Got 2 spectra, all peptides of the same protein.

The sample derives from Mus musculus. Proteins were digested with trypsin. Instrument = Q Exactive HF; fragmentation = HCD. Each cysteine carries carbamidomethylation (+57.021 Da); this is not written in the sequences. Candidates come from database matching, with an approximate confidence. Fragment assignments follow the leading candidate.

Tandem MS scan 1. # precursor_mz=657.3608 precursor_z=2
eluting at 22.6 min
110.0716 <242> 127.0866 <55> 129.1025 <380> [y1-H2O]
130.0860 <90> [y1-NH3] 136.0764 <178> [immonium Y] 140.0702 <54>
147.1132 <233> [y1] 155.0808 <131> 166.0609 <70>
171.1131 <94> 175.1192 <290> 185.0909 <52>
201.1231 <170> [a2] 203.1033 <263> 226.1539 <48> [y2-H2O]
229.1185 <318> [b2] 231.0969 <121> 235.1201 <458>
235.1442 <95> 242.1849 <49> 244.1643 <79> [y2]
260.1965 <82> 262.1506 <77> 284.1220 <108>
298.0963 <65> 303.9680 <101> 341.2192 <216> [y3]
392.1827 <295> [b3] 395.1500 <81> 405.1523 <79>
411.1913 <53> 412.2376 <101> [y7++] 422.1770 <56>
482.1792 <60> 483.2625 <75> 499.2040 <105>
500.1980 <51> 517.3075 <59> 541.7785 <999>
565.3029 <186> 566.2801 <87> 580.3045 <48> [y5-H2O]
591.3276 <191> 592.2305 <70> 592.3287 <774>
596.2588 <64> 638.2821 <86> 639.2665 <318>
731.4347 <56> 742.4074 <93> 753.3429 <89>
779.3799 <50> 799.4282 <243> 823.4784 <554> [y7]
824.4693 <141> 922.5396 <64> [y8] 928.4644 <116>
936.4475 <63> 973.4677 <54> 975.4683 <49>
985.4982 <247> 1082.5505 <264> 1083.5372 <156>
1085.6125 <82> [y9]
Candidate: VEYVPKQEPPK
Estimated confidence: confident

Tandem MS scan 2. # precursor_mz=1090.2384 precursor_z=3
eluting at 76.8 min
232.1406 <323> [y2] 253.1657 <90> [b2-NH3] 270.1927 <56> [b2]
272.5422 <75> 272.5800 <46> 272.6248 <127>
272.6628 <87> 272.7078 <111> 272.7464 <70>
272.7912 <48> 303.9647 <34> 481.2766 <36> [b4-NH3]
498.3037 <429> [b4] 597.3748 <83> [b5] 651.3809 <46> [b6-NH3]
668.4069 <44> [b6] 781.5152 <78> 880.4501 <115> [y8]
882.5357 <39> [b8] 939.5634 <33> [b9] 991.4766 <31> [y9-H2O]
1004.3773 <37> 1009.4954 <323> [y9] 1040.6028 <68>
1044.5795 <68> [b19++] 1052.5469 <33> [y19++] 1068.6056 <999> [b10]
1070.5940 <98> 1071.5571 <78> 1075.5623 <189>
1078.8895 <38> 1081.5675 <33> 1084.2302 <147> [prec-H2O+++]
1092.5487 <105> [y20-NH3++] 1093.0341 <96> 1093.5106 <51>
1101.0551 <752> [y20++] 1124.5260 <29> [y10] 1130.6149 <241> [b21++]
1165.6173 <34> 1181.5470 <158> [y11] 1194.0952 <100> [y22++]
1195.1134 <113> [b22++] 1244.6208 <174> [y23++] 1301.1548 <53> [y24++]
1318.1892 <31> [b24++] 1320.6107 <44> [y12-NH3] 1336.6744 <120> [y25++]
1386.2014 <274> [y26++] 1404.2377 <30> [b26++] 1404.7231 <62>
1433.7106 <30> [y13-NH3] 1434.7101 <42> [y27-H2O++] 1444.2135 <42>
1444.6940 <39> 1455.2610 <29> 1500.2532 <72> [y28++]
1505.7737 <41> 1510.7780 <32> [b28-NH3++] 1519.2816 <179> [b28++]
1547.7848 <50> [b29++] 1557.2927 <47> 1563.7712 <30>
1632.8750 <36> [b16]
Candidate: LRLDVAITGEPPPTATWLRGDEVFTATEGR
Estimated confidence: confident

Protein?
Myosin-binding protein C, fast-type (Mybpc2, Q5XKE0).

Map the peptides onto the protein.
VEYVPKQEPPK (525-535), LRLDVAITGEPPPTATWLRGDEVFTATEGR (557-586).

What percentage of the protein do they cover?
41 of 1136 residues; coverage 4%.